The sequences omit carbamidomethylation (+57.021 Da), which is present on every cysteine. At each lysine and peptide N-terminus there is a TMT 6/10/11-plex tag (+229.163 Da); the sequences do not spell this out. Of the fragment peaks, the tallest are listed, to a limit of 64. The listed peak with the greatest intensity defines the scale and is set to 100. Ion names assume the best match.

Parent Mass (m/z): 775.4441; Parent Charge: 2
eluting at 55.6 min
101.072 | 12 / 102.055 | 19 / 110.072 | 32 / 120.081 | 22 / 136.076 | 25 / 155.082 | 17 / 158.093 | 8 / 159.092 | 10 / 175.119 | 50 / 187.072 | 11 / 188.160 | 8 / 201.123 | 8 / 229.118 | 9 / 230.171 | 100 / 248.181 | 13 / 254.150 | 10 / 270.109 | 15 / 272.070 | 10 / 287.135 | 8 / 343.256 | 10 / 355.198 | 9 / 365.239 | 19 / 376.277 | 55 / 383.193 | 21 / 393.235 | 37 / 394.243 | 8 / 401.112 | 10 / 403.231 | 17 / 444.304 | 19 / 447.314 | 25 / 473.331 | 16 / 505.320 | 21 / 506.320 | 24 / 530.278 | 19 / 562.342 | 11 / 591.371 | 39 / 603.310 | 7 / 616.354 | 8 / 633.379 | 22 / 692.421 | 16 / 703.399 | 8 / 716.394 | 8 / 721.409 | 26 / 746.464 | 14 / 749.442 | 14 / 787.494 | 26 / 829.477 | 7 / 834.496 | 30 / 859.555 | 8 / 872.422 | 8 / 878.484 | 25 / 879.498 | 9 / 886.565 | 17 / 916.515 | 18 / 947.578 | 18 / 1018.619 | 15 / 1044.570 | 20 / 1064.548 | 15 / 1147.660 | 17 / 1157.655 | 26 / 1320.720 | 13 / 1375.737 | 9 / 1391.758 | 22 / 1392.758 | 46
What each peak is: 101.072 imm(Q), 102.055 imm(E), 136.076 imm(Y), 158.093 y1-NH3, 175.119 y1, 230.171 tag ion, 287.135 y2-NH3, 365.239 a1, 393.235 b1, 403.231 y3, 506.320 b2, 603.310 y5, 703.399 b4-H2O, 716.394 y6, 721.409 b4, 829.477 y7, 834.496 b5, 916.515 y8, 947.578 b6, 1018.619 b7, 1044.570 y9, 1147.660 b8, 1157.655 y10
Sequence: YLQSLLAEVER - 99%
Calculated mass: 1548.8714 Da
Precursor mass error: +1.4 ppm
Backbone bonds with an ion: 9 of 10

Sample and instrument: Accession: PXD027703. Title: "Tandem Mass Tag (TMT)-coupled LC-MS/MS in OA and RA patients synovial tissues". The sample derives from Homo sapiens. Conditions of this sample: run type: fraction series; material: synovial tissue; mixed groups: rheumatoid arthritis pools and osteoarthritis pools; extract: high pH reversed-phase peptide fraction. Digestion of the proteins employed trypsin. The fragmentation method was HCD, and the measurements were made on Q Exactive.